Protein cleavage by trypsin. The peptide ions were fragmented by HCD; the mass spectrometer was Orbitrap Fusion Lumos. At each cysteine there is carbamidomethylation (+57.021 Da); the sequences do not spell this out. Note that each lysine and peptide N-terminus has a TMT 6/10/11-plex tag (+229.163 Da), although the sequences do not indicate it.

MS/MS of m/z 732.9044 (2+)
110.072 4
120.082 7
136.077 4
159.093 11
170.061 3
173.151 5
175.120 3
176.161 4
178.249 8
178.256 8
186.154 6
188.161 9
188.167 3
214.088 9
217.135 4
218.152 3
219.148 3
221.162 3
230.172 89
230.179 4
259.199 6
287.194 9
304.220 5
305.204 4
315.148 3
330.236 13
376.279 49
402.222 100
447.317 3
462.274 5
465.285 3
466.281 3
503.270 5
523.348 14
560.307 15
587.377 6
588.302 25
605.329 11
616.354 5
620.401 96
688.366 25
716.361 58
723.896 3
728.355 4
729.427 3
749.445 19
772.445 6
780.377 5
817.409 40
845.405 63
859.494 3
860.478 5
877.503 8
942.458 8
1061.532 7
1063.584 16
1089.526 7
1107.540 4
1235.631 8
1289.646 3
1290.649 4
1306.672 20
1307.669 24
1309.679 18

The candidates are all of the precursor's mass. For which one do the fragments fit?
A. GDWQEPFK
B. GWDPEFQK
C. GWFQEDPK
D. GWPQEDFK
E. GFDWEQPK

A = GDWQEPFK. In terms of matched b and y ions, the counts are 13 for A, 5 for B, 3 for C, 5 for D and 3 for E.

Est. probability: 0.99
What each peak is: 120.082 is Imm-F, 159.093 is Imm-W, 230.172 is whole tag, 259.199 is a1, 287.194 is b1, 315.148 is WQ internal, 376.279 is y1, 402.222 is b2, 523.348 is y2, 560.307 is a3, 588.302 is b3, 620.401 is y3, 688.366 is a4, 716.361 is b4, 723.896 is precursor-H2O++, 749.445 is y4, 817.409 is a5, 845.405 is b5, 859.494 is y5-H2O, 860.478 is y5-NH3, 877.503 is y5, 942.458 is b6, 1061.532 is a7, 1063.584 is y6, 1089.526 is b7